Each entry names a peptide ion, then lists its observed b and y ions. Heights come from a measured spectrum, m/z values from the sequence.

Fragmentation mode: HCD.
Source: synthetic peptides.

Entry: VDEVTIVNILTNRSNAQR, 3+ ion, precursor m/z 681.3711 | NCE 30
175.119|3 y1
215.103|40 b2
303.178|1 y2
344.145|53 b3
366.199|1 y6^2
374.215|1 y3
423.220|1 y7^2
443.214|7 b4
473.744|6 y8^2
488.258|1 y4
530.286|5 y9^2
544.261|3 b5
575.290|1 y5
586.828|3 y10^2
643.850|20 y11^2
657.345|1 b6
693.384|47 y12^2
749.926|31 y13^2
756.414|1 b7
800.450|100 y14^2
849.984|25 y15^2
870.457|1 b8
870.468|1 b16^2
914.505|24 y16^2
972.019|20 y17^2
983.541|1 b9

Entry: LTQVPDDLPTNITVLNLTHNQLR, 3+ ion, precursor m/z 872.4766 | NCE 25
175.119|1 y1
215.139|1 b2
288.203|1 y2
343.198|18 b3
416.262|1 y3
442.266|13 b4
530.305|1 y4
667.363|1 y5
768.411|2 y6
867.487|9 y15^2
924.029|5 y16^2
981.542|3 y17^2
995.538|2 y8
1039.055|2 y18^2
1087.582|100 y19^2
1108.622|2 y9
1137.116|7 y20^2
1201.145|1 y21^2
1308.738|2 y11
1421.822|1 y12
1733.966|1 y15
1734.927|1 b16

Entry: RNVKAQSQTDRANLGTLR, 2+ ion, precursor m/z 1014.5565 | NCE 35
175.119|8 y1
271.151|2 b2
288.203|2 y2
370.220|1 b3
446.272|1 y4
498.315|2 b4
559.356|2 y5
569.352|1 b5
642.842|1 b11^2
673.399|2 y6
697.410|2 b6
735.382|1 b13^2
744.436|14 y7
784.442|1 b7
820.435|1 b15^2
870.959|2 b16^2
879.484|2 y16^2
900.537|25 y8
912.501|2 b8
927.501|39 b17^2
936.506|100 y17^2
1013.549|2 b9
1015.564|2 y9
1128.576|34 b10

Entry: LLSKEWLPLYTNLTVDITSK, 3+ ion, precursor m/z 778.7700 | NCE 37
147.113|39 y1
227.175|40 b2
234.145|45 y2
335.193|100 y3
442.302|10 b4
448.277|53 y4
484.284|19 b8^2
563.304|68 y5
571.345|26 b5
662.372|47 y6
757.424|50 b6
763.420|93 y7
870.508|97 b7
876.504|41 y8
967.561|9 b8
990.547|22 y9
1080.645|30 b9
1091.594|29 y10
1254.658|20 y11

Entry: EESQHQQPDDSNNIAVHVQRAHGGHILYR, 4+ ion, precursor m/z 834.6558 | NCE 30
175.119|12 y1
259.092|6 b2
474.183|7 b4
476.759|4 y8^2
515.283|10 y13^3
548.306|5 y14^3
571.985|8 y15^3
611.242|9 b5
654.358|10 y11^2
703.892|18 y12^2
739.301|15 b6
755.295|12 b13^2
771.692|5 b20^3
772.421|44 y13^2
811.838|10 b14^2
821.956|54 y14^2
823.755|31 y22^3
857.474|100 y15^2
867.359|24 b7
914.016|14 y16^2
954.813|6 y25^3
971.038|11 y17^2
1028.059|6 y18^2
1071.575|5 y19^2
1079.439|5 b9

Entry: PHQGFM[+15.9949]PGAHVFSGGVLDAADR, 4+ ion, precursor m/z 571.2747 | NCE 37
175.119|44 y1
235.119|40 b2
290.146|6 y2
330.669|3 y6^2
361.183|21 y3
363.178|13 b3
432.220|70 y4
538.740|27 b10^2
547.247|100 y5
567.267|7 b5
579.284|2 b17^3
588.274|12 b11^2
660.331|35 y6
661.809|3 b12^2
705.325|2 b13^2
714.303|9 b6
762.346|27 b15^2
811.880|5 b16^2
939.414|4 b9
1076.473|3 b10

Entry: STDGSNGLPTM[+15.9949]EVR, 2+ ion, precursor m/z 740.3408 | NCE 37
175.119|22 y1
189.087|12 b2
274.187|25 y2
304.114|3 b3
361.135|5 b4
403.230|5 y3
448.167|2 b5
550.265|3 y4
619.232|5 b7
651.313|5 y5
748.366|100 y6
861.450|9 y7
918.471|15 y8
1032.514|7 y9
1119.546|3 y10
1176.568|5 y11
1291.595|2 y12

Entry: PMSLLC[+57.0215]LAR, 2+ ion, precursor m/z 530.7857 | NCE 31
175.119|4 y1
229.101|18 b2
246.156|2 y2
316.133|12 b3
316.681|1 y5^2
359.240|3 y3
429.217|3 b4
482.259|1 y8^2
519.271|16 y4
542.301|1 b5
632.355|23 y5
702.331|1 b6
745.439|14 y6
832.471|100 y7
963.511|42 y8

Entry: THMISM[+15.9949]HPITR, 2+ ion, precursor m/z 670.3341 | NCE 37
175.119|23 y1
239.114|100 b2
370.154|54 b3
486.303|32 y4
623.362|12 y5
857.430|14 y7
970.514|12 y8
1101.554|18 y9

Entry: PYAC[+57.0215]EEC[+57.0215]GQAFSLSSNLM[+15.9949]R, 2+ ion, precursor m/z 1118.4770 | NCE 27
175.119|24 y1
261.123|22 b2
332.160|27 b3
723.345|65 y6
750.276|18 b6
836.429|31 y7
923.461|100 y8
988.419|21 y17^2
1070.530|72 y9
1141.567|73 y10
1326.647|38 y12
1486.678|30 y13

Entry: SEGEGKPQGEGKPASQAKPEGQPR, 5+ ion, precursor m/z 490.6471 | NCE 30
175.119|2 y1
217.082|55 b2
272.172|3 y2
274.103|6 b3
342.177|29 y6^2
400.230|1 y3
406.225|3 y7^2
422.558|31 y12^3
441.743|1 y8^2
457.252|11 y4
484.264|5 y14^3
505.773|1 y9^2
527.278|2 y15^3
546.285|9 y16^3
546.929|1 b17^3
549.289|12 y10^2
584.807|10 y11^2
586.294|7 y5
588.971|4 y17^3
592.781|1 b12^2
621.322|84 y18^3
621.978|42 b19^3
633.333|96 y12^2
641.307|1 b13^2
664.020|3 y19^3
683.027|24 y20^3
683.347|100 y6
697.381|3 y13^2
725.892|6 y14^2
784.371|3 b16^2
811.442|4 y7
818.924|10 y16^2
882.479|3 y8
882.953|2 y17^2
931.479|3 y18^2
932.463|1 b19^2

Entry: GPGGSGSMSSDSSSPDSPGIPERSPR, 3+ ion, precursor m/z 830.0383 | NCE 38
155.081|11 b2
175.119|8 y1
212.103|7 b3
258.156|8 y4^2
269.124|1 b4
272.172|8 y2
359.204|8 y3
371.204|14 y6^2
456.257|2 y8^2
504.783|22 y9^2
515.305|7 y4
548.299|100 y10^2
654.339|15 y12^2
697.855|8 y13^2
741.371|21 y14^2
784.887|36 y15^2
842.400|11 y16^2
885.916|14 y17^2
929.432|17 y18^2
1008.559|4 y9
1095.591|9 y10

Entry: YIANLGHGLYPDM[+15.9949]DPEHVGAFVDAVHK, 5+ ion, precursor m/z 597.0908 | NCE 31
147.113|13 y1
227.642|6 y4^2
277.155|64 b2
284.172|62 y2
285.156|8 y5^2
334.690|12 y6^2
348.192|8 b3
348.194|8 y10^3
383.240|15 y3
385.203|2 b7^2
393.880|1 y11^3
408.224|7 y7^2
413.714|7 b8^2
443.743|2 y8^2
454.277|37 y4
462.235|5 b4
470.256|3 b9^2
472.253|2 y9^2
521.788|5 y10^2
551.788|4 b10^2
556.600|5 y15^3
569.304|100 y5
575.319|3 b5
590.317|25 y11^2
627.293|78 y17^3
632.340|2 b6
657.828|3 b12^2
668.373|33 y6
681.647|8 y18^3
703.365|51 y13^2
738.349|7 y20^3
760.878|14 y14^2
784.036|3 y21^3
803.043|3 y22^3
815.441|12 y7
826.421|63 b8
834.396|20 y15^2
840.737|7 y23^3
878.752|7 y24^3
886.478|5 y8
891.909|16 y16^2
902.431|6 y25^3
939.505|15 b9
940.436|38 y17^2
943.500|36 y9
1019.970|7 b18^2
1021.967|3 y18^2
1042.568|10 y10
1048.481|3 b19^2
1083.999|8 b20^2
1102.568|10 b10
1405.722|3 y13